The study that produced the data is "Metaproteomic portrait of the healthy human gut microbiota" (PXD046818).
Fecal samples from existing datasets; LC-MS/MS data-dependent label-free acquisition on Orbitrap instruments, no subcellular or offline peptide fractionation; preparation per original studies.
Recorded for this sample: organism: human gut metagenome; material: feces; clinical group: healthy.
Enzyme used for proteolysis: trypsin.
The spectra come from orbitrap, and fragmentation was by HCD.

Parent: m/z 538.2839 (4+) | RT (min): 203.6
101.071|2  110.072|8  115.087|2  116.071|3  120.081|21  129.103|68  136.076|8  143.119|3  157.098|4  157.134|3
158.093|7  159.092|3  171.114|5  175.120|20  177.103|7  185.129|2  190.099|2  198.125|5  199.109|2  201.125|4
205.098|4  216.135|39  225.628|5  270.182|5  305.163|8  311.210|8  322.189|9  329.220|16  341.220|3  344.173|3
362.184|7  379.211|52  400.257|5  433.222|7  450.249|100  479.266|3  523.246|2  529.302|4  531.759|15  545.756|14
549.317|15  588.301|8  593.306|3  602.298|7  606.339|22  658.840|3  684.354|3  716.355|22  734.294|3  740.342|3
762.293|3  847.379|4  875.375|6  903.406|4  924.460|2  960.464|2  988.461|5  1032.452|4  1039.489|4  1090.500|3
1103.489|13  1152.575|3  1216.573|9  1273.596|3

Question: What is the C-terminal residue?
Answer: It is arginine (R).

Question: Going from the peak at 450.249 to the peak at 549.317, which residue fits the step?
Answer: Delta = 99.068; match: valine (V) (residue mass 99.068).

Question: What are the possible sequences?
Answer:
- SKIAEYM[Oxidation]NHLIDIGVAGFR - 99%

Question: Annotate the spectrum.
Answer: 110.07 = imm H, 120.08 = imm F, 129.10 = internal GV-28, 136.08 = imm Y, 143.12 = internal IG-28, 157.10 = internal GV, 157.13 = internal IA-28, 158.09 = y(1)-17, 171.11 = internal IG, 175.12 = y(1), 177.10 = internal GF-28, 185.13 = internal IA, 198.13 = b(2)-18, 199.11 = b(2)-17, 205.10 = internal GF, 216.14 = b(2), 225.63 = y(4)^2, 270.18 = internal IGV, 305.16 = y(2)-17, 311.21 = b(3)-18, 322.19 = y(2), 329.22 = b(3), 341.22 = internal IGVA, 362.18 = y(3)-17, 379.21 = y(3), 400.26 = b(4), 433.22 = y(4)-17, 450.25 = y(4), 479.27 = internal HLID, 529.30 = b(5), 545.76 = b(9)^2, 549.32 = y(5), 602.30 = b(10)^2, 606.34 = y(6), 658.84 = b(11)^2, 716.36 = b(12)^2, 1090.50 = b(9)

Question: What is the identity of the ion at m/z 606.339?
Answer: m/z 606.339, ion y(6), the last 6 residues (GVAGFR), charge 1+.